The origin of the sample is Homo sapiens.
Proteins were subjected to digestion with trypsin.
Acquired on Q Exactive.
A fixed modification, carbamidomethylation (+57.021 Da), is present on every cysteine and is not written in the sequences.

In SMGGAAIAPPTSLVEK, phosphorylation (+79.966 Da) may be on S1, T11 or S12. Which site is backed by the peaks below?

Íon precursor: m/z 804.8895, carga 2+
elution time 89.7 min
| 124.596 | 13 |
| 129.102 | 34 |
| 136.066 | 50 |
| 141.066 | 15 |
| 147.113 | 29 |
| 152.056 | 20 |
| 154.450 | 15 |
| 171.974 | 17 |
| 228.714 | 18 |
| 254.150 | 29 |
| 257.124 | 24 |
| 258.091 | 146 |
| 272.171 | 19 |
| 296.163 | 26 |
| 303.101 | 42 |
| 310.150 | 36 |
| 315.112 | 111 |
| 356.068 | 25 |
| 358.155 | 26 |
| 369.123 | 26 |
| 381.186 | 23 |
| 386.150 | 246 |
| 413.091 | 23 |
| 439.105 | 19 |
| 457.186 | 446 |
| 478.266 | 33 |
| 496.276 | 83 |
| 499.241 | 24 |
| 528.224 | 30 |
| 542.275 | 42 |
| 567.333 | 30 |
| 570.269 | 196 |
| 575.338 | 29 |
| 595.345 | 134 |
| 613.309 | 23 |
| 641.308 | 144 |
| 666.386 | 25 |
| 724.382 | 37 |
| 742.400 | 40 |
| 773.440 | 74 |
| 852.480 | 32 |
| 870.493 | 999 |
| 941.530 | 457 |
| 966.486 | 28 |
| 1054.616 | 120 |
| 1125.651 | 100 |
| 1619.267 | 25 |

Placement on S1 fits y8+ at 870.493, y9+ at 941.530 and y10+ at 1054.616; placement on T11 does not. ion(s): y8+ at 870.493, y9+ at 941.530 and y10+ at 1054.616 | fits: S1 | does not fit: S12. The peptide is S[Phospho]MGGAAIAPPTSLVEK; the site is S1.

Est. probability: 99%
Matched peaks: 129.102 [y1-H2O+], 147.113 [y1+], 257.124 [int GGAA], 258.091 [b3-H3PO4+], 296.163 [int PPT], 315.112 [b4-H3PO4+], 356.068 [b3+], 386.150 [b5-H3PO4+], 413.091 [b4+], 457.186 [b6-H3PO4+], 496.276 [int PPTSL], 570.269 [b7-H3PO4+], 575.338 [y5+], 595.345 [int PPTSLV], 641.308 [b8-H3PO4+], 773.440 [y7+], 852.480 [y8-H2O+], 870.493 [y8+], 941.530 [y9+], 1054.616 [y10+], 1125.651 [y11+]